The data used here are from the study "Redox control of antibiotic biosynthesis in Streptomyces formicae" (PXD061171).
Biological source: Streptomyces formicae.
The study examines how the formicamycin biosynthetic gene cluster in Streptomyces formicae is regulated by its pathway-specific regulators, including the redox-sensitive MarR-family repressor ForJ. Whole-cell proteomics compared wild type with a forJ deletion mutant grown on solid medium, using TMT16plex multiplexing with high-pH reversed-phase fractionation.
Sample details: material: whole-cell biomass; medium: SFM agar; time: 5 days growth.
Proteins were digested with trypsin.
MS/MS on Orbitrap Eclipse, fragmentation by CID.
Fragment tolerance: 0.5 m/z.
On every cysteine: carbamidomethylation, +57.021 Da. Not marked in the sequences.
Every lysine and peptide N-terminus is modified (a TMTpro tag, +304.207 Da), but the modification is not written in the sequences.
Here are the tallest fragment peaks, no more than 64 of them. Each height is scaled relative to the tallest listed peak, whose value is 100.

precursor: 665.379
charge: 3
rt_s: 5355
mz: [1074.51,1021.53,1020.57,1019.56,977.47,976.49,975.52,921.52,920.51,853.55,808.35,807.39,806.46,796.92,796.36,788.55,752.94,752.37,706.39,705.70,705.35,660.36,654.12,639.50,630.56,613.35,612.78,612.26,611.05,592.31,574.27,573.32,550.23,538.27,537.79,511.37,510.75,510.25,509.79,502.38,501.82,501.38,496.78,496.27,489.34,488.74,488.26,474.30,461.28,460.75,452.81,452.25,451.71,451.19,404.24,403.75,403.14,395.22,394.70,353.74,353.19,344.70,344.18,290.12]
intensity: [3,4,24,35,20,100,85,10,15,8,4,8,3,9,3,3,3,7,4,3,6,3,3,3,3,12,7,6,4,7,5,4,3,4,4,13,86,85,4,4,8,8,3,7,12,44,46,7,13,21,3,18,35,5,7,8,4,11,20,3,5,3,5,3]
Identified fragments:
* 290.12 = y(2)
* 403.14 = y(3)
* 474.30 = y(4)
* 573.32 = y(5)
* 660.36 = y(6)
* 807.39 = y(7)
* 975.52 = y(9)
* 488.26 = y(9) 2+
* 1074.51 = y(10)
* 537.79 = y(10) 2+
* 592.31 = b(3)
* 705.35 = b(4)
* 806.46 = b(5)
* 920.51 = b(6)
* 460.75 = b(6) 2+
* 1019.56 = b(7)
* 510.25 = b(7) 2+
* 796.92 = b(13) 2+
* 808.35 = y(7) iso1
* 921.52 = b(6) iso1
* 1020.57 = b(7) iso1
Putative IDs:
#1 SVTLTNVPAFSVALDR	0.99
Intensity explained: 42%; Cleavages seen: 11 of 15; Protein's organism: Streptomyces formicae